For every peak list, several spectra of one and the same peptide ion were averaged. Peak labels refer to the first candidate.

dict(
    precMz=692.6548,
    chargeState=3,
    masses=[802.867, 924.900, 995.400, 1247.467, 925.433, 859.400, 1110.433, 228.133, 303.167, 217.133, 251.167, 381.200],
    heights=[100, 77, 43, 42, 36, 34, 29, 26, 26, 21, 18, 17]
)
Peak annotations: 303.167 [y2], 995.400 [y7], 1110.433 [y8], 1247.467 [y9], 802.867 [y12^2+], 859.400 [y13^2+], 924.900 [y14^2+], 228.133 [b2]
Peptide call: NIMIPIFHDMMDWEQR
Posterior probability: 90%
Alternatives: none
Theoretical neutral mass: 2074.9427 Da; Backbone bonds with an ion: 7 of 15

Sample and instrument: The sample under study is from Rattus norvegicus. The peptide ions were fragmented by CID.